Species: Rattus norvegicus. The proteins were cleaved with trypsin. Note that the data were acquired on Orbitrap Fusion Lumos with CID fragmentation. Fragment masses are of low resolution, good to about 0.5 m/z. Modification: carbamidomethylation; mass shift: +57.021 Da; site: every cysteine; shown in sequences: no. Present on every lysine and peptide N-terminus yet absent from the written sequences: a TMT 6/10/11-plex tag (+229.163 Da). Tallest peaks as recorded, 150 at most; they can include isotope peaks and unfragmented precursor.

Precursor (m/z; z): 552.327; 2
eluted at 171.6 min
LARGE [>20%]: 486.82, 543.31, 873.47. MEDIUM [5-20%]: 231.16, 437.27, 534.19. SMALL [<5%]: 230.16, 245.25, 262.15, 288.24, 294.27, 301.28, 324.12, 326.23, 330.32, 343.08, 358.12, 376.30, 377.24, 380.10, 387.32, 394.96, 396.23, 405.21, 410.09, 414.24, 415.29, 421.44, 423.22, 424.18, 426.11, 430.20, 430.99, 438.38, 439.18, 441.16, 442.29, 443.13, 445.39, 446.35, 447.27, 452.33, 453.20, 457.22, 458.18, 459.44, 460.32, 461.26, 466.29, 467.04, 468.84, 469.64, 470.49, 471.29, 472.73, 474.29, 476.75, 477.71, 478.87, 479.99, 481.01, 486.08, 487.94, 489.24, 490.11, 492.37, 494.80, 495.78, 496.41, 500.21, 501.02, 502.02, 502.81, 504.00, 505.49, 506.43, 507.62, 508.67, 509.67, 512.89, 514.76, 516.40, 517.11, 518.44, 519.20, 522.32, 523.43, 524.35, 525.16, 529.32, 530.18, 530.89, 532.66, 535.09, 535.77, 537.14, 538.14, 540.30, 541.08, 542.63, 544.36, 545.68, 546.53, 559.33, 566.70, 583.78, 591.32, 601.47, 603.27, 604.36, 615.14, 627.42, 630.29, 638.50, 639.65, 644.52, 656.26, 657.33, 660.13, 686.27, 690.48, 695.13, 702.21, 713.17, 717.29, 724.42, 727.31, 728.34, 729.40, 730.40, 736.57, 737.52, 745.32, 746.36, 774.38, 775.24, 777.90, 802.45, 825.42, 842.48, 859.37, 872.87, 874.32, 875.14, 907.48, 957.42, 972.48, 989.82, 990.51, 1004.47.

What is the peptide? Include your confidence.
AISESGVVL (98%)

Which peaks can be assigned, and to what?
231.16 y(2)+, 414.24 b(2)+, 415.29 b(2)+ 13C, 543.31 p-H2O++, 873.47 b(7)+, 874.32 b(7)+ 13C

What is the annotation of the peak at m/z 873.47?
What appears at m/z 873.47 is b(7)+, namely the first 7 residues (AISESGV), charge 1+.